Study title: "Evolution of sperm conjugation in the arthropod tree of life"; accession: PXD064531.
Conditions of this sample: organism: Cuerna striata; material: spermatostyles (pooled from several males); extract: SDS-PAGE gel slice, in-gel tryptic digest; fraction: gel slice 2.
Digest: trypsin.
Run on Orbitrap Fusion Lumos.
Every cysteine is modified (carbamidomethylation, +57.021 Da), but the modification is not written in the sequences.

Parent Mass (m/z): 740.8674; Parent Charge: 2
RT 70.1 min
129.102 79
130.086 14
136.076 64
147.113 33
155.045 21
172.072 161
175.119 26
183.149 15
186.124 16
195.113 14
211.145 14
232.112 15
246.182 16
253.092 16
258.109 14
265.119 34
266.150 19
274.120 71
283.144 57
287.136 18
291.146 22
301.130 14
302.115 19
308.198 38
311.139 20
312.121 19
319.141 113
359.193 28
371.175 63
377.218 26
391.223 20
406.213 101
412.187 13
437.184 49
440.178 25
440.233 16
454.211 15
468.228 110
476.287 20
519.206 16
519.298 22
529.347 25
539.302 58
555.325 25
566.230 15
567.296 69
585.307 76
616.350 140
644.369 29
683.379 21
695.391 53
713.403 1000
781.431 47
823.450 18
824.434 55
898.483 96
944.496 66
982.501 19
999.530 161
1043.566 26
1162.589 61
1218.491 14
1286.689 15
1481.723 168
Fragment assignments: 147.113 is y(1) | 246.182 is y(2) | 406.213 is y(3) | 519.298 is y(4) | 616.350 is y(5) | 713.403 is y(6) | 898.483 is y(8) | 999.530 is y(9) | 1162.589 is y(10) | 172.072 is b(2) | 319.141 is b(3) | 129.102 is y(1)-H2O | 130.086 is y(1)-NH3 | 824.434 is y(7)-NH3 | 982.501 is y(9)-NH3 | 155.045 is b(2)-NH3 | 301.130 is b(3)-H2O | 302.115 is b(3)-NH3 | 566.230 is b(5)-NH3 | 291.146 is a(3) | 183.149 is PL-CO internal | 195.113 is PP internal | 211.145 is PL internal | 265.119 is YT internal | 283.144 is FY-CO internal | 287.136 is TGQ internal | 308.198 is PPL internal | 311.139 is FY internal | 371.175 is PLC internal | 412.187 is FYT internal | 468.228 is PPLC internal | 567.296 is PPLCV internal | 136.076 is imm. Y
Top hit: GNFYTGQPPLCVK
Estimated confidence: 99%
Lower-ranked matches: none found
Modified residues: only the fixed ones; Chemical formula: C67H101N17O19S; Calculated mass: 1479.7180 Da; Matched intensity: 72%; Bonds covered: 10 of 12; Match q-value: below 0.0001; Residues whose order the peaks leave open: G1-N2, G6-Q7